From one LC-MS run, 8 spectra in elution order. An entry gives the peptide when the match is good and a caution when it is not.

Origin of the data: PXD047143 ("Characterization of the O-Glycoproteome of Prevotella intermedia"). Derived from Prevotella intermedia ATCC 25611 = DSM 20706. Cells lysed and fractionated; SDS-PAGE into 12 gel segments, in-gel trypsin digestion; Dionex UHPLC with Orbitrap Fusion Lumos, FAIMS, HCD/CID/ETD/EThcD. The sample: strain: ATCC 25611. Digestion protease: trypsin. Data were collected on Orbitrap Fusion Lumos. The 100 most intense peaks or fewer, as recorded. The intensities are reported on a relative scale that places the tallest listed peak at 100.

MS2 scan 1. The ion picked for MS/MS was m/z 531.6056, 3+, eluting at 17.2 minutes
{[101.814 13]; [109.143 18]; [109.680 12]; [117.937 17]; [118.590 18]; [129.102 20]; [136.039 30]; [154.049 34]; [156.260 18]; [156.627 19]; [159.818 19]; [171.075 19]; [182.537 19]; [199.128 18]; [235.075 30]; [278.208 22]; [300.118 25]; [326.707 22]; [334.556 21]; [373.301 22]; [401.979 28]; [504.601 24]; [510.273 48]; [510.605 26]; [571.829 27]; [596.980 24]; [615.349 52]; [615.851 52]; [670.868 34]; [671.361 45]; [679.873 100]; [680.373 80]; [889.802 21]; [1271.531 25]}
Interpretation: SM(ox)ESGANANLKKAQK
Confidence: 0.60
Fragment annotation: 571.829 = y11++ | 615.349 = y12++ | 679.873 = y13++ | 235.075 = b2 | 129.102 = y1-H2O | 670.868 = y13-H2O++ | 671.361 = y13-NH3++ | 171.075 = b2-CH4SO | 300.118 = b3-CH4SO | 510.273 = precursor-CH4SO+++ | 510.605 = precursor-CH4SO+++ isotope | 615.851 = y12++ isotope | 680.373 = y13++ isotope

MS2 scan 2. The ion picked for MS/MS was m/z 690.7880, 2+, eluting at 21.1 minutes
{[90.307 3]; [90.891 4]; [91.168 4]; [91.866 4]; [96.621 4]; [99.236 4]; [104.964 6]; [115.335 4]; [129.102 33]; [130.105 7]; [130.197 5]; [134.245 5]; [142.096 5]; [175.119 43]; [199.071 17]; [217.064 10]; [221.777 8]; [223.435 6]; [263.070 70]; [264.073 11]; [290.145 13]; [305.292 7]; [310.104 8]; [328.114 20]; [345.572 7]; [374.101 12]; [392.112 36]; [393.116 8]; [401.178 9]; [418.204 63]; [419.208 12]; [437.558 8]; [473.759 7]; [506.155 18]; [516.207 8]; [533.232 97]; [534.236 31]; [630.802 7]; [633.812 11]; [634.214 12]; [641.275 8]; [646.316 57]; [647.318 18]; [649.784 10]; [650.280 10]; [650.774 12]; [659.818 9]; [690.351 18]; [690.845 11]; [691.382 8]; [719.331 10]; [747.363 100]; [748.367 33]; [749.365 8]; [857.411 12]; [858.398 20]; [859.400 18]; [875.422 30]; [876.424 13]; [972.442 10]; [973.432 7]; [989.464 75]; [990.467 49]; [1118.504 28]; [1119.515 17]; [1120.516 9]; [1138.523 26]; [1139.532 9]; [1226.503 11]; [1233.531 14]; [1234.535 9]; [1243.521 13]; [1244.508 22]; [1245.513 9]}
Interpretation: M(ox)DENQTIDQDR
Confidence: 0.99
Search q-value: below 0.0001
Fragment annotation: 175.119 = y1 | 290.145 = y2 | 418.204 = y3 | 533.232 = y4 | 646.316 = y5 | 747.363 = y6 | 875.422 = y7 | 989.464 = y8 | 1118.504 = y9 | 1233.531 = y10 | 263.070 = b2 | 392.112 = b3 | 506.155 = b4 | 634.214 = b5 | 401.178 = y3-NH3 | 516.207 = y4-NH3 | 857.411 = y7-H2O | 858.398 = y7-NH3 | 972.442 = y8-NH3 | 199.071 = b2-CH4SO | 328.114 = b3-CH4SO | 374.101 = b3-H2O | 264.073 = b2 isotope | 393.116 = b3 isotope | 419.208 = y3 isotope | 534.236 = y4 isotope | 647.318 = y5 isotope | 748.367 = y6 isotope | 749.365 = y6 2nd isotope | 859.400 = y7-NH3 isotope | 876.424 = y7 isotope | 990.467 = y8 isotope | 1119.515 = y9 isotope | 1120.516 = y9 2nd isotope | 1234.535 = y10 isotope

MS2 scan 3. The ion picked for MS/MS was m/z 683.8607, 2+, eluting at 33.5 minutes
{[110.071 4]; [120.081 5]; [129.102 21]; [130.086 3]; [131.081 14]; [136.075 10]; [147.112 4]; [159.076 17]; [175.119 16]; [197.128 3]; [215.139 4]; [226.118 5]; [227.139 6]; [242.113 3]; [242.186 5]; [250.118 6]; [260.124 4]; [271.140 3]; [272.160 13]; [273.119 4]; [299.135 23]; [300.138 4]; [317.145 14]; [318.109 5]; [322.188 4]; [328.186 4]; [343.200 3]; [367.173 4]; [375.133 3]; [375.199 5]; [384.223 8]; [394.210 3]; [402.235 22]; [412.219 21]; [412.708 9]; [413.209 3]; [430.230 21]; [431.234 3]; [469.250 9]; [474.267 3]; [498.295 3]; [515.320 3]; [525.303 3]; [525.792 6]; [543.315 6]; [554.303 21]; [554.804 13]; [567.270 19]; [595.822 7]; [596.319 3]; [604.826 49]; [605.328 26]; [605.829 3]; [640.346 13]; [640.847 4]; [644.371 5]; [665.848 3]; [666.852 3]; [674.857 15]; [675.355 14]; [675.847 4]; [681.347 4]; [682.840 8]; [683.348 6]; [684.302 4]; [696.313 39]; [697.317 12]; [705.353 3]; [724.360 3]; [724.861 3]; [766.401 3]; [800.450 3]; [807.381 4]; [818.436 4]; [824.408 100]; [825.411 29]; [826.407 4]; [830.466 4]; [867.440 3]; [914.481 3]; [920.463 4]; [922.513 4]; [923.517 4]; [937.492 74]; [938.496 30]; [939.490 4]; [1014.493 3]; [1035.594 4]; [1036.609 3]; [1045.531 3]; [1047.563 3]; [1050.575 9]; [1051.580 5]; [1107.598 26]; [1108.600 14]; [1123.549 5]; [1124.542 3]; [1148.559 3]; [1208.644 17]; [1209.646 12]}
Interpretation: SATGLIKENMFR
Confidence: 0.99
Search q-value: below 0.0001
Fragment annotation: 175.119 = y1 | 322.188 = y2 | 567.270 = y4 | 696.313 = y5 | 824.408 = y6 | 412.708 = y6++ | 937.492 = y7 | 469.250 = y7++ | 1050.575 = y8 | 525.792 = y8++ | 1107.598 = y9 | 554.303 = y9++ | 1208.644 = y10 | 604.826 = y10++ | 640.346 = y11++ | 159.076 = b2 | 260.124 = b3 | 317.145 = b4 | 430.230 = b5 | 543.315 = b6 | 800.450 = b8 | 1045.531 = b10 | 807.381 = y6-NH3 | 920.463 = y7-NH3 | 595.822 = y10-H2O++ | 242.113 = b3-H2O | 299.135 = b4-H2O | 412.219 = b5-H2O | 525.303 = b6-H2O | 131.081 = a2 | 402.235 = a5 | 515.320 = a6 | 674.857 = precursor-H2O++ | 242.186 = internal IK | 272.160 = internal TGL | 343.200 = internal ATGL | 375.133 = internal ENM | 120.081 = imm(F) | 300.138 = b4-H2O isotope | 413.209 = y6++ isotope | 431.234 = b5 isotope | 554.804 = y9++ isotope | 596.319 = y10-H2O++ isotope | 605.328 = y10++ isotope | 605.829 = y10++ 2nd isotope | 640.847 = y11++ isotope | 675.355 = precursor-H2O++ isotope | 697.317 = y5 isotope | 825.411 = y6 isotope | 826.407 = y6 2nd isotope | 938.496 = y7 isotope | 1051.580 = y8 isotope | 1108.600 = y9 isotope | 1209.646 = y10 isotope

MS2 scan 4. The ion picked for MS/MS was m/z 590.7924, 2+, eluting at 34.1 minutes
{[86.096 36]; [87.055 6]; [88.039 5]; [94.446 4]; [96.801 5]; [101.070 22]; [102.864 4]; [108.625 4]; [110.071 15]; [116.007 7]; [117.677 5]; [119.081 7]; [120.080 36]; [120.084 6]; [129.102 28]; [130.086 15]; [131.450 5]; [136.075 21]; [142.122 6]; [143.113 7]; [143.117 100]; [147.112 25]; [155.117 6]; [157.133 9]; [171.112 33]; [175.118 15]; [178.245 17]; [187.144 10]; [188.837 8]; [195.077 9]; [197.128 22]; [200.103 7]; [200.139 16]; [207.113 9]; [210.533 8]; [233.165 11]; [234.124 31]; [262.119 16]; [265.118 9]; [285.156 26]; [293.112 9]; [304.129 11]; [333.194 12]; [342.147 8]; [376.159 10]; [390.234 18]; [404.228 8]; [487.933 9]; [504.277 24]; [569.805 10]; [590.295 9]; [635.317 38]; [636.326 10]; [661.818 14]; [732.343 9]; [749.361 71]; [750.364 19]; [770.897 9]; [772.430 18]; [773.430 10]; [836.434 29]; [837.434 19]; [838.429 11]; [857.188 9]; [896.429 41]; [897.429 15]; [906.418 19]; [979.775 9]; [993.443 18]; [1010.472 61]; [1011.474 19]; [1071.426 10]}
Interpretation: GINFNMNSGVK
Confidence: 0.99
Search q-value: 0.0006
Fragment annotation: 147.112 = y1 | 390.234 = y4 | 504.277 = y5 | 635.317 = y6 | 749.361 = y7 | 896.429 = y8 | 1010.472 = y9 | 171.112 = b2 | 285.156 = b3 | 129.102 = y1-H2O | 130.086 = y1-NH3 | 993.443 = y9-NH3 | 143.117 = a2 | 234.124 = internal NF-CO | 262.119 = internal NF | 376.159 = internal NFN | 86.096 = imm(L/I) | 87.055 = imm(N) | 120.080 = imm(F) | 636.326 = y6 isotope | 750.364 = y7 isotope | 897.429 = y8 isotope | 1011.474 = y9 isotope

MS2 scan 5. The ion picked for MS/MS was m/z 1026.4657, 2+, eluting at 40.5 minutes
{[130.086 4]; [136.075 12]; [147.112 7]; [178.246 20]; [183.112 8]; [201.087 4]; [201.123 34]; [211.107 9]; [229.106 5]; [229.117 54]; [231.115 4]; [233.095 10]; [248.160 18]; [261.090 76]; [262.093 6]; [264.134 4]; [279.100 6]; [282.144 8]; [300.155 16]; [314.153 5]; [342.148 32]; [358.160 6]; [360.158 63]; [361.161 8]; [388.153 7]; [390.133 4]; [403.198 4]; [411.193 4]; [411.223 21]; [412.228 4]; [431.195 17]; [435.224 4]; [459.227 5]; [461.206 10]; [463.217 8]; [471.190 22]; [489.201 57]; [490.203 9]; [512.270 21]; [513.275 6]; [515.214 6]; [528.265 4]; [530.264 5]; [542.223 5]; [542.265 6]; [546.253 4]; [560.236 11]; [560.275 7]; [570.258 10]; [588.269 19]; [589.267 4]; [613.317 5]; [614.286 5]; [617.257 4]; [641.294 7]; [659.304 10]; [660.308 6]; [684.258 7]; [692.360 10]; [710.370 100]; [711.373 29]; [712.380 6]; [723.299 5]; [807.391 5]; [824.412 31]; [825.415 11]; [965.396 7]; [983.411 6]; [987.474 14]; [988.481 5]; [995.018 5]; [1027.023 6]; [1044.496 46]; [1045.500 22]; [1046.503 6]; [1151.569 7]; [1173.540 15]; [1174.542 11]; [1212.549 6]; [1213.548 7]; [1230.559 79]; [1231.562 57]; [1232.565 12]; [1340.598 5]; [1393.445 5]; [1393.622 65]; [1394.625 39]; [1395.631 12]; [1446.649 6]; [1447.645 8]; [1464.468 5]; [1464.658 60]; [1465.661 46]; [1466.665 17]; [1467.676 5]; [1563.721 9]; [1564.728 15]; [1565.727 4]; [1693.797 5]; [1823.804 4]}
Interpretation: EVMEVAYGEGYNPTTYTK
Confidence: 0.99
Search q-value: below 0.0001
Fragment annotation: 147.112 = y1 | 248.160 = y2 | 411.223 = y3 | 512.270 = y4 | 613.317 = y5 | 710.370 = y6 | 824.412 = y7 | 987.474 = y8 | 1044.496 = y9 | 1173.540 = y10 | 1230.559 = y11 | 1393.622 = y12 | 1464.658 = y13 | 1563.721 = y14 | 1823.804 = y16 | 229.117 = b2 | 360.158 = b3 | 489.201 = b4 | 588.269 = b5 | 659.304 = b6 | 130.086 = y1-NH3 | 692.360 = y6-H2O | 807.391 = y7-NH3 | 1212.549 = y11-H2O | 1446.649 = y13-H2O | 1447.645 = y13-NH3 | 211.107 = b2-H2O | 342.148 = b3-H2O | 471.190 = b4-H2O | 570.258 = b5-H2O | 641.294 = b6-H2O | 201.123 = a2 | 461.206 = a4 | 560.275 = a5 | 231.115 = internal VM | 233.095 = internal ME-CO | 261.090 = internal ME | 282.144 = internal EVA-H2O | 300.155 = internal EVA | 431.195 = internal MEVA | 459.227 = internal VMEV | 463.217 = internal EVAY | 136.075 = imm(Y) | 262.093 = internal ME isotope | 361.161 = b3 isotope | 412.228 = y3 isotope | 490.203 = b4 isotope | 513.275 = y4 isotope | 660.308 = b6 isotope | 711.373 = y6 isotope | 712.380 = y6 2nd isotope | 825.415 = y7 isotope | 988.481 = y8 isotope | 1045.500 = y9 isotope | 1046.503 = y9 2nd isotope | 1174.542 = y10 isotope | 1213.548 = y11-H2O isotope | 1231.562 = y11 isotope | 1232.565 = y11 2nd isotope | 1394.625 = y12 isotope | 1395.631 = y12 2nd isotope | 1465.661 = y13 isotope | 1466.665 = y13 2nd isotope | 1467.676 = y13 3rd isotope | 1564.728 = y14 isotope | 1565.727 = y14 2nd isotope

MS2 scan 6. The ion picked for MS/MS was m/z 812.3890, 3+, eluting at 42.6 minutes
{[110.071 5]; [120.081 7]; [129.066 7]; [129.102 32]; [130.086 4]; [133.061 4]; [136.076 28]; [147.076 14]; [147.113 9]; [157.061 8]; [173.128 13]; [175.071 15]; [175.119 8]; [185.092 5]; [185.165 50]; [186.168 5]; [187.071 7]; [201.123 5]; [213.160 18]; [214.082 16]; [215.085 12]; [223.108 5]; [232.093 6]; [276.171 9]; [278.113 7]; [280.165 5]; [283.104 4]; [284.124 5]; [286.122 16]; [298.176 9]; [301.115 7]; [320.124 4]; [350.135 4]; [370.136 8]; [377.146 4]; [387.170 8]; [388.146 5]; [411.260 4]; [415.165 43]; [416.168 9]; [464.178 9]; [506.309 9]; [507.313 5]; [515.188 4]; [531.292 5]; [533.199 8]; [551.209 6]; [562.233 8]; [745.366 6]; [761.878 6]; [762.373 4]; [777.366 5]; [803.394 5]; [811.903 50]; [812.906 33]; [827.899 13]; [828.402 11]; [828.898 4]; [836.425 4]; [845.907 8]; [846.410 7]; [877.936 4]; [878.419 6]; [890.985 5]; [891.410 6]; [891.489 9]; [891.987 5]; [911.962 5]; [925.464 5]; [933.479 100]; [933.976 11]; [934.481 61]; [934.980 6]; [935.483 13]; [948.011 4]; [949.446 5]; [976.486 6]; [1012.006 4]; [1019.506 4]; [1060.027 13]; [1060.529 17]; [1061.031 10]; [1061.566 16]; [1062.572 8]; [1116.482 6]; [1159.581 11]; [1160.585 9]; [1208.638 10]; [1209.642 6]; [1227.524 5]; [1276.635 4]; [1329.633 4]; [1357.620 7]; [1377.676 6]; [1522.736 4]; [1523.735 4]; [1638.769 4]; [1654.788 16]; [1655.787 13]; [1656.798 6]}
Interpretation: KLGMEWPQMSDLKGWQC(cam)AAAK
Confidence: 0.60
Fragment annotation: 147.113 = y1 | 891.410 = y8 | 1019.506 = y9 | 845.907 = y15++ | 745.366 = b6 | 129.102 = y1-H2O | 130.086 = y1-NH3 | 201.123 = y2-NH3 | 949.446 = b16-H2O++ | 846.410 = y15++ isotope

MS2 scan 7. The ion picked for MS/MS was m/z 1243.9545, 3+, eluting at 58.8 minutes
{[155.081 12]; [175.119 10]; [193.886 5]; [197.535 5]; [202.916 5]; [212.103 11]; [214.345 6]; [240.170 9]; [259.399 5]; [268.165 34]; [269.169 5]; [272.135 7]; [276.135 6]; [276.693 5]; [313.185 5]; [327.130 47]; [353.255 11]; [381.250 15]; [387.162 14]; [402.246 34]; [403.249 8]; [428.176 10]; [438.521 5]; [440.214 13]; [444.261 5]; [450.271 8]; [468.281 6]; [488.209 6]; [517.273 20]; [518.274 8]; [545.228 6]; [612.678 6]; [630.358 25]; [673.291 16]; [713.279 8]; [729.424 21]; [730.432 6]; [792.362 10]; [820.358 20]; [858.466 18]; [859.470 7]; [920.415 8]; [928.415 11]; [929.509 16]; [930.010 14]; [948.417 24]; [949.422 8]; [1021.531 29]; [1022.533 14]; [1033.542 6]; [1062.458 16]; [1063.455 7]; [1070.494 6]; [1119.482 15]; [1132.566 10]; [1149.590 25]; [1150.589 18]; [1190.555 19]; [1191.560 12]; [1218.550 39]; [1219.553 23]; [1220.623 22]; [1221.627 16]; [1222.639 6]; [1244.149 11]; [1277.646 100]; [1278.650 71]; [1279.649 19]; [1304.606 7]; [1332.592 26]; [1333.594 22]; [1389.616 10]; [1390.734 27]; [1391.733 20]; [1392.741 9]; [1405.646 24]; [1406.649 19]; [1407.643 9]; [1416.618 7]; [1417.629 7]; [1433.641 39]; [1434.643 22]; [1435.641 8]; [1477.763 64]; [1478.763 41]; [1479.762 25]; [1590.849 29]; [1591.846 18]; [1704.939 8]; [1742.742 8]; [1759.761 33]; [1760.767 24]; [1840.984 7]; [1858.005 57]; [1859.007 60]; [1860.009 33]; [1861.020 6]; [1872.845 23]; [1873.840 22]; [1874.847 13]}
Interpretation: RDDTGQFQNGVNTPNDLPGLLSLGAQYEVLDNLR
Confidence: 0.99
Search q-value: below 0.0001
Fragment annotation: 175.119 = y1 | 402.246 = y3 | 517.273 = y4 | 630.358 = y5 | 729.424 = y6 | 858.466 = y7 | 1021.531 = y8 | 1149.590 = y9 | 1220.623 = y10 | 1277.646 = y11 | 1390.734 = y12 | 1477.763 = y13 | 1590.849 = y14 | 1858.005 = y17 | 929.509 = y17++ | 272.135 = b2 | 387.162 = b3 | 488.209 = b4 | 545.228 = b5 | 673.291 = b6 | 820.358 = b7 | 948.417 = b8 | 1062.458 = b9 | 1119.482 = b10 | 1218.550 = b11 | 1332.592 = b12 | 1433.641 = b13 | 1759.761 = b16 | 1872.845 = b17 | 1132.566 = y9-NH3 | 1840.984 = y17-NH3 | 1416.618 = b13-NH3 | 1742.742 = b16-NH3 | 928.415 = b17-NH3++ | 792.362 = a7 | 920.415 = a8 | 1190.555 = a11 | 1405.646 = a13 | 155.081 = internal PG | 212.103 = internal PN | 268.165 = internal LPG | 276.135 = internal QF | 327.130 = internal PND | 381.250 = internal LPGL | 428.176 = internal TPND | 440.214 = internal PNDL | 468.281 = internal PGLLS | 269.169 = internal LPG isotope | 403.249 = y3 isotope | 518.274 = y4 isotope | 730.432 = y6 isotope | 859.470 = y7 isotope | 930.010 = y17++ isotope | 949.422 = b8 isotope | 1022.533 = y8 isotope | 1063.455 = b9 isotope | 1150.589 = y9 isotope | 1191.560 = a11 isotope | 1219.553 = b11 isotope | 1221.627 = y10 isotope | 1222.639 = y10 2nd isotope | 1278.650 = y11 isotope | 1279.649 = y11 2nd isotope | 1333.594 = b12 isotope | 1391.733 = y12 isotope | 1392.741 = y12 2nd isotope | 1406.649 = a13 isotope | 1407.643 = a13 2nd isotope | 1417.629 = b13-NH3 isotope | 1434.643 = b13 isotope | 1435.641 = b13 2nd isotope | 1478.763 = y13 isotope | 1479.762 = y13 2nd isotope | 1591.846 = y14 isotope | 1760.767 = b16 isotope | 1859.007 = y17 isotope | 1860.009 = y17 2nd isotope | 1861.020 = y17 3rd isotope | 1873.840 = b17 isotope | 1874.847 = b17 2nd isotope

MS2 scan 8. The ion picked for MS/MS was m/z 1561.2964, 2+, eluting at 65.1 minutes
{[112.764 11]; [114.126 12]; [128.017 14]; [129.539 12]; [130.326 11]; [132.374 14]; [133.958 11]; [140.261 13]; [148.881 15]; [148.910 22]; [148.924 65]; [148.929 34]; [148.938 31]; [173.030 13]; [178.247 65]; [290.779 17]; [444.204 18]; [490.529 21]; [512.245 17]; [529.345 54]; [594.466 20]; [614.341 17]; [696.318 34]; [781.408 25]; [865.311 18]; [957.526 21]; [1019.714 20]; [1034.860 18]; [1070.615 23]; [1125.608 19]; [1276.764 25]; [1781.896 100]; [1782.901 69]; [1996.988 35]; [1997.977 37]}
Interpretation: LGVDVDNLWISQPDNGEQALEIADQLIR
Confidence: 0.60
Fragment annotation: 529.345 = y4 | 957.526 = y8 | 1070.615 = y9 | 1781.896 = y16 | 1996.988 = y18 | 696.318 = b7-NH3 | 1782.901 = y16 isotope | 1997.977 = y18 isotope